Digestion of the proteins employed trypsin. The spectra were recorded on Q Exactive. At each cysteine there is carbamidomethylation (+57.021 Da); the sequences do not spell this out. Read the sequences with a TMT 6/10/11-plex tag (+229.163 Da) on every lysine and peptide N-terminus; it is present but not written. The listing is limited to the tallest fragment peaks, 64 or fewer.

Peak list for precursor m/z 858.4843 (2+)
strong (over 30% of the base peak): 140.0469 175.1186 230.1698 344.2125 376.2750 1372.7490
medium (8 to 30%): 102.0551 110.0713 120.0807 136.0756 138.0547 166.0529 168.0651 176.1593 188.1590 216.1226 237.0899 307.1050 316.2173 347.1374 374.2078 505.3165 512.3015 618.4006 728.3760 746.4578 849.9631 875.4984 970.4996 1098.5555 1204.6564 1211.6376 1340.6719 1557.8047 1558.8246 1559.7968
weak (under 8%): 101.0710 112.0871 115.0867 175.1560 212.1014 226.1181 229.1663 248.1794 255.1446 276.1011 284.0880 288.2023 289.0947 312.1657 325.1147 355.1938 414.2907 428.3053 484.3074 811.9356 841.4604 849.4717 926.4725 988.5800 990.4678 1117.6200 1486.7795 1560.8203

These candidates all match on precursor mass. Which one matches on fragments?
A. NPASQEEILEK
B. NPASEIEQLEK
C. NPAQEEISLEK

Answer: B (NPASEIEQLEK). The matched b and y ions number 11 for A, 17 for B and 10 for C.

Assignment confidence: 99%
Interpreted peaks: 376.2750: y1; 505.3165: y2; 618.4006: y3; 746.4578: y4; 875.4984: y5; 988.5800: y6; 1117.6200: y7; 1204.6564: y8; 1372.7490: y10; 344.2125: b1; 512.3015: b3; 728.3760: b5; 841.4604: b6; 970.4996: b7; 1098.5555: b8; 1211.6376: b9; 1340.6719: b10; 316.2173: a1; 484.3074: a3; 849.4717: parent-H2O^2; 849.9631: parent-NH3^2; 101.0710: immonium Q; 102.0551: immonium E; 230.1698: cleaved tag